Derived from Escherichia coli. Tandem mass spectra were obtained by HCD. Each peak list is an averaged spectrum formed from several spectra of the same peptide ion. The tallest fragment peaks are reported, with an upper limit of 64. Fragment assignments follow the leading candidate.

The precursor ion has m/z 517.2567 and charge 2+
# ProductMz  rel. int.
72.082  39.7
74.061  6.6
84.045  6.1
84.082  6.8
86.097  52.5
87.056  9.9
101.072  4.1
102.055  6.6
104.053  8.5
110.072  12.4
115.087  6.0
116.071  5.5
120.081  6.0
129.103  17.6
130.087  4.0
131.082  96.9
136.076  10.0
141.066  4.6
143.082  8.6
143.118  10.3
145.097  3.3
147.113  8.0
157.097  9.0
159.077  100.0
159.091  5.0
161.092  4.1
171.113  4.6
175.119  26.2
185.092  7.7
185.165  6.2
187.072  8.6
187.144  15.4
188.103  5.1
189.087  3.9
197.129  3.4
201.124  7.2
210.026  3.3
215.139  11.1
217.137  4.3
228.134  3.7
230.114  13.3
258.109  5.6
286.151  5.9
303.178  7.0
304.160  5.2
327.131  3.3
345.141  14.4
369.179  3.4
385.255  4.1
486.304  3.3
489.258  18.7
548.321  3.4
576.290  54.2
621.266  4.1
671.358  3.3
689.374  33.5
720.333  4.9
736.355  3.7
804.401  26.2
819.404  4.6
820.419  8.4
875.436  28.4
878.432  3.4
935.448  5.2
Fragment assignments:
84.045,imm Q-NH3
86.097,imm L/I
101.072,imm Q
115.087,internal-AA-CO
131.082,a(2)+
141.066,b(2)-H2O+
143.082,internal-AA
159.077,b(2)+
159.091,imm W
175.119,y(1)+
187.072,internal-AD
201.124,internal-LS
230.114,b(3)+
258.109,internal-AAD
286.151,y(2)-NH3+
303.178,y(2)+
327.131,b(4)-H2O+
345.141,b(4)+
489.258,y(3)+
576.290,y(4)+
671.358,y(5)-H2O+
689.374,y(5)+
804.401,y(6)+
875.436,y(7)+
Sequence: SAADLSWQR
Confidence: 99%
PTMs: none
Monoisotopic mass: 1032.4989 Da
Explained intensity: 65%
Bond coverage: 7 of 8